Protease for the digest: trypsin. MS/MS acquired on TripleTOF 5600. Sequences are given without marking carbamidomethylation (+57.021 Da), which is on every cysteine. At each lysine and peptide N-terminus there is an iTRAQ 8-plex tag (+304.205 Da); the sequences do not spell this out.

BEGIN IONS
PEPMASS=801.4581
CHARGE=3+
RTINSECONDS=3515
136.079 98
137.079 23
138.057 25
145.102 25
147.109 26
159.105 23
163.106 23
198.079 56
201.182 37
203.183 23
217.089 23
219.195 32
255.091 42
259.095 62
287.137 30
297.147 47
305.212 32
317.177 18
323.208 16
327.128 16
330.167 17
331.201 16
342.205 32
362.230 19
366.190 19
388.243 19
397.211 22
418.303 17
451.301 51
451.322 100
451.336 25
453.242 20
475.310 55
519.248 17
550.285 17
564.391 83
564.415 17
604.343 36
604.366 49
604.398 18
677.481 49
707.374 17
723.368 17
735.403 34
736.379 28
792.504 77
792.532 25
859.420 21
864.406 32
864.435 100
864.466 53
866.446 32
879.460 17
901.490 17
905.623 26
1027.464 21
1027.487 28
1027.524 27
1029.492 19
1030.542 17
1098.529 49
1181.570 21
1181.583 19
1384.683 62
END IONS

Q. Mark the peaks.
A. {"451.32": "y1 +K", "564.39": "y2 +I", "677.48": "y3 +L", "792.50": "y4 +D", "362.23": "b1 +G", "475.31": "b2 +I", "604.37": "b3 +E", "735.40": "b4 +M", "864.44": "b5 +E", "1027.52": "b6 +Y", "1098.53": "b7 +A", "1384.68": "b10 +TNA", "388.24": "y4-NH3²⁺", "1181.58": "b8-H2O", "305.21": "intact tag"}

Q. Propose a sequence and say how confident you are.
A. GIEMEYATNALIDLIK
Est. probability: 0.99
Lower-ranked matches: none found

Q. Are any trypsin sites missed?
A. None present.